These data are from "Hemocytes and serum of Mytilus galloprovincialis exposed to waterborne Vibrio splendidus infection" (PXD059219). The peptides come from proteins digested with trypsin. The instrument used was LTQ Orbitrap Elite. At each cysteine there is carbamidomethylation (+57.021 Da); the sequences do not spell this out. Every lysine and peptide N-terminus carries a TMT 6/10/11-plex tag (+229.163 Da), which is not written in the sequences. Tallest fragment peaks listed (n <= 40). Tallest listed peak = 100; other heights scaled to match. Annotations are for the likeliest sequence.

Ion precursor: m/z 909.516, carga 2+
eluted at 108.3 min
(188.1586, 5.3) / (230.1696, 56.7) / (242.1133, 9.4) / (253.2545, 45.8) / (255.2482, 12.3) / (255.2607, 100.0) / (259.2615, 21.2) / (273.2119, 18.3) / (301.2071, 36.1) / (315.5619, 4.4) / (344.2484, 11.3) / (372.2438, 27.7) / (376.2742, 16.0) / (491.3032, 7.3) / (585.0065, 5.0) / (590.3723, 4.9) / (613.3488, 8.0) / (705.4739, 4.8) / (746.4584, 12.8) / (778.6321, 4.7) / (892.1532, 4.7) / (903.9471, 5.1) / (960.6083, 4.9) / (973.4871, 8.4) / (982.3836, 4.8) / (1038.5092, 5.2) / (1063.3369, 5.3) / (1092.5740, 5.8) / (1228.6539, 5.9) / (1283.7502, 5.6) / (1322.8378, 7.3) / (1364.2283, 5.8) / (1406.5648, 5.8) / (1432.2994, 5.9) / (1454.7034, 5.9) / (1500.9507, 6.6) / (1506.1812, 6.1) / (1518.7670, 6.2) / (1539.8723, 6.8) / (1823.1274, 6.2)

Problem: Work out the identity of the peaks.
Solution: y1 = 376.2742, y2 = 491.3032, y3 = 590.3723, y5 = 746.4584, b1 = 301.2071, b2 = 372.2438, b5 = 613.3488, b8 = 973.4871, b11 = 1228.6539, a1 = 273.2119, a2 = 344.2484, int PGS = 242.1133, whole tag = 230.1696

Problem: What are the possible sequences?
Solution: AAPGSLCSVGVVDK - 99%

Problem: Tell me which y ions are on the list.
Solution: y1, y2, y3 and y5.

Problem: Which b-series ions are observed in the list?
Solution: b1, b2, b5, b8 and b11.

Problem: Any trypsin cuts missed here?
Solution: No site was missed.